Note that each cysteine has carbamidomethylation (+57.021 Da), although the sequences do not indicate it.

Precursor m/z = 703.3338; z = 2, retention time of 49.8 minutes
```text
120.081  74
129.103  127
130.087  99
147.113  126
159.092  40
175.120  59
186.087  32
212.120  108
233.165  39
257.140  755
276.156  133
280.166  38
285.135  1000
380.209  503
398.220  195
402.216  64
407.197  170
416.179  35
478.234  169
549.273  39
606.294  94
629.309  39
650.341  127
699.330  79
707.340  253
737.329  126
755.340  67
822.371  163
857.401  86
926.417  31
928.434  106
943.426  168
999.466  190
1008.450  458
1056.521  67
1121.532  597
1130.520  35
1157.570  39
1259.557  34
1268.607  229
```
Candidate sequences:
1. HFIWDTGAAMEK - high
Mods: none
Precursor mass error: +2.4 ppm
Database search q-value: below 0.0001
From protein: Succinate dehydrogenase cytochrome b556 subunit (sdhC, Q57AZ2)
Organism: Brucella abortus
Annotation: imm(F) (120.08); y1-18 (129.10); y1-17 (130.09); y1 (147.11); imm(W) (159.09); a2 (257.14); y2 (276.16); b2 (285.14); b3-18 (380.21); b3 (398.22); y3 (407.20); y4 (478.23); y5 (549.27); y6 (606.29); b5 (699.33); y7 (707.34); y8 (822.37); b7 (857.40); b8 (928.43); b9 (999.47); y9 (1008.45); y10 (1121.53); b10 (1130.52); b11 (1259.56); y11 (1268.61)
Probable second peptide in the scan: THTQDATPVTLGQEFSGYR/3 at m/z 703.34, with y1 (175.12); y5 (629.31); b7 (755.34); y8 (943.43); y9 (1056.52); y10 (1157.57)

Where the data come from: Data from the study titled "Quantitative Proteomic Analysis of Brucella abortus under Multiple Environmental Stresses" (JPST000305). The biological material was derived from Brucella abortus. Sample conditions: strain: 104-M; material: cells. The digestion used trypsin. MS used: Q Exactive.